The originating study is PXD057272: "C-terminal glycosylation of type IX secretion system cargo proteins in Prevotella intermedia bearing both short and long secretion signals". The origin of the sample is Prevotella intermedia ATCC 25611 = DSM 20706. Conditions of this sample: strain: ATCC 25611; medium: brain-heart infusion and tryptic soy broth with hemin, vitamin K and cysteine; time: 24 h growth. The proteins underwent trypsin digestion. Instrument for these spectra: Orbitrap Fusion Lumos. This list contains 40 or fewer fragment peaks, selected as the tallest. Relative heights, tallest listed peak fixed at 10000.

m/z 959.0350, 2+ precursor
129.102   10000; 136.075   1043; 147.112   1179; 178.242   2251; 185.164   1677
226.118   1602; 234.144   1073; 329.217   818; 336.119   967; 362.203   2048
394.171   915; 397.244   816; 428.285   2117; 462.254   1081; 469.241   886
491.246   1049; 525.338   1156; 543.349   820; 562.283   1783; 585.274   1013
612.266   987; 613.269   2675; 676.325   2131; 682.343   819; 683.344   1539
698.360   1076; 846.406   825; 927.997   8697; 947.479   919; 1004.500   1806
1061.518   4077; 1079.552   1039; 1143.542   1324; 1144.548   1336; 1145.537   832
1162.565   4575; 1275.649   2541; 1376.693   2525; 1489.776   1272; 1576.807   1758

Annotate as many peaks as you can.
147.112  y1
362.203  y3
491.246  y4
562.283  y5
676.325  y6
947.479  y9
1004.500  y10
1061.518  y11
1162.565  y12
1275.649  y13
1376.693  y14
1489.776  y15
1576.807  y16
428.285  b4
129.102  y1-H2O
1144.548  y12-H2O
1145.537  y12-NH3
185.164  a2
329.217  int IKS

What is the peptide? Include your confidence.
VIKSLTITGGGTLNAESQK (99%)

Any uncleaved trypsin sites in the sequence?
The missed-cleavage count is 1, with no cut after K3.